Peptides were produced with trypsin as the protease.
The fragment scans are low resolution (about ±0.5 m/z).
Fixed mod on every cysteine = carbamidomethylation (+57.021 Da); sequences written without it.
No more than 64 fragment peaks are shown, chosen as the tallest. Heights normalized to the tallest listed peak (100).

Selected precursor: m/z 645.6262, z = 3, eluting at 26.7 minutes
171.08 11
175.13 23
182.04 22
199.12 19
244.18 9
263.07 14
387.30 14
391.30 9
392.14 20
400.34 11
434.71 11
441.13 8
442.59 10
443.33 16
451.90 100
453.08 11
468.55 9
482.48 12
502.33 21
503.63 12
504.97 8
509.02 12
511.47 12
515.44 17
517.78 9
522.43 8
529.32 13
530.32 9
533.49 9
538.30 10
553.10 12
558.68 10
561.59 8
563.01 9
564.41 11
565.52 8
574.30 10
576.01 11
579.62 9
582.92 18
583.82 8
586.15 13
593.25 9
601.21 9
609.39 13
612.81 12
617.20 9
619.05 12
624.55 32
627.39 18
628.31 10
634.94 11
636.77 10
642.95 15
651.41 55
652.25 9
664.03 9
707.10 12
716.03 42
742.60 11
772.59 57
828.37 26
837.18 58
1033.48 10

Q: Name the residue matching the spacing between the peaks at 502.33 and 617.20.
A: For a gap of 114.87, the match is aspartate (D), with residue mass 115.03.

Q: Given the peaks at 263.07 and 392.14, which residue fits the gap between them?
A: The residue matching the gap of 129.07 is glutamate (E), residue mass 129.04.

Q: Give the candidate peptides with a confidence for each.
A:
1. DM(+15.99)ELEHFDERDKAQR [near certain, 99%]

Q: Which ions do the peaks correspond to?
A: 451.90: y7++; 837.18: y13++; 772.59: y12++; 651.41: y10++; 716.03: y11++; 175.13: y1; 502.33: y4; 392.14: b3; 582.92: y9++; 263.07: b2; 1033.48: b8; 617.20: y5

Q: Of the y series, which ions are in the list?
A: y1, y4, y5, y7, y9, y10, y11, y12 and y13.